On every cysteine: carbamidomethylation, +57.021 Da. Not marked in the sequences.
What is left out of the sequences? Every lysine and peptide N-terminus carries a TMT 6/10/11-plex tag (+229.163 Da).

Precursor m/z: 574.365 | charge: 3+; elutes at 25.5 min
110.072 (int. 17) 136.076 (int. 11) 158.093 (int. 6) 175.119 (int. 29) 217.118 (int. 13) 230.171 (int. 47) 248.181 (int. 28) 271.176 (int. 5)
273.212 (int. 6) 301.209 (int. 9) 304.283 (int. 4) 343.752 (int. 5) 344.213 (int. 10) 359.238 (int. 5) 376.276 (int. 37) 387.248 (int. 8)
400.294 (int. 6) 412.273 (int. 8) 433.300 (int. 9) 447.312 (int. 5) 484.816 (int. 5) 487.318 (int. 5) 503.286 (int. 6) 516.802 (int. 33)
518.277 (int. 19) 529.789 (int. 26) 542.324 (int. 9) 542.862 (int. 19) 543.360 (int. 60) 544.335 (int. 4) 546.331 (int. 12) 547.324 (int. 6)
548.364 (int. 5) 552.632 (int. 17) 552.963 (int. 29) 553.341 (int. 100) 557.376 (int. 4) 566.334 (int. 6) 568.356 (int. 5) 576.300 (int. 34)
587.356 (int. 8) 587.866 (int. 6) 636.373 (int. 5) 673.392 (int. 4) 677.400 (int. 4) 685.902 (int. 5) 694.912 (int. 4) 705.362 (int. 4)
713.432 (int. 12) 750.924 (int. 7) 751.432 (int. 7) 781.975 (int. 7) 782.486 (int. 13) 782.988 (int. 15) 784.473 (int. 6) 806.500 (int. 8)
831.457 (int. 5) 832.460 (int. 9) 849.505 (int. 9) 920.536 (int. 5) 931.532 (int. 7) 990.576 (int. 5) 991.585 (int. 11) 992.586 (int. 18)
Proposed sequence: KVLSSAETAK [90%]
Intensity explained: 15%; Backbone bonds with an ion: 7 of 9; Species: Rattus norvegicus; Neutral mass: 1720.073 Da; Order not fixed by the main ion series: K1-V2
Assigned peaks: 230.171: whole tag | 343.752: b2(2+) | 376.276: y1 | 400.294: b3(2+) | 447.312: y2 | 487.318: b5(2+) | 548.364: y3 | 568.356: p-H2O(3+) | 587.356: b7(2+) | 677.400: y4

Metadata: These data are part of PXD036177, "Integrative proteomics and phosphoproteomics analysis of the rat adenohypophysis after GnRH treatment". organism=Rattus norvegicus. Sample details: material: adenohypophysis; multiplexed conditions: negative control and GnRH (gonadorelin) treated. Protein cleavage by trypsin. Spectra from Q Exactive HF, fragmentation method HCD.